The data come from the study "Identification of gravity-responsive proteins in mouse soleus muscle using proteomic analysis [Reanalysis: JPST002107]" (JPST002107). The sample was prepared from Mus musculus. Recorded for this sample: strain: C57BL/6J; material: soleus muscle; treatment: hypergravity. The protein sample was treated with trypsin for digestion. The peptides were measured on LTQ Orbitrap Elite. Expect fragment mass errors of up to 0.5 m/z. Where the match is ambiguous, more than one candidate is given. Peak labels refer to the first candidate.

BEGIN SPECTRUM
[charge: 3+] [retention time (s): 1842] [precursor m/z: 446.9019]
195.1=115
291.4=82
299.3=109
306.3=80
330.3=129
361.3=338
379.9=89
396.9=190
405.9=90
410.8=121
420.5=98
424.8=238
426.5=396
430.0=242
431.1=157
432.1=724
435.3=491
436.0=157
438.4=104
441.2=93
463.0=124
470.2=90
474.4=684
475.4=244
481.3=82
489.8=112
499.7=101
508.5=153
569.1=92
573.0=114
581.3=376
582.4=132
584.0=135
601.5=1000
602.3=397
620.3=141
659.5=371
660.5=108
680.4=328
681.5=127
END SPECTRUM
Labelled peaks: 361.3 (y2), 474.4 (y3), 659.5 (y4), 330.3 (y4(2+)), 379.9 (y5(2+)), 508.5 (y7(2+)), 573.0 (y8(2+)), 601.5 (y9(2+)), 195.1 (b2), 581.3 (b5), 291.4 (b5(2+)), 680.4 (b6), 489.8 (b8(2+)), 306.3 (b3-H2O), 435.3 (b4-H2O), 441.2 (precursor-H2O(3+)), 475.4 (y3 13C), 582.4 (b5 13C), 660.5 (y4 13C), 681.5 (b6 13C)
Candidates:
#1 HGEEQVK[Carbamidomethyl]IWR (confidence 0.90)
Molecular formula: C59H91N19O17; Theoretical neutral mass: 1337.6840 Da; Mass error: -0.1 ppm; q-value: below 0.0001; Source protein: Phosphoglycerate mutase 2 (Pgam2, O70250); Location: 107-116; Taxon: Mus musculus; Measured neutral mass: 1337.684 Da; Order not fixed by the main ion series: E4-Q5, W9-R10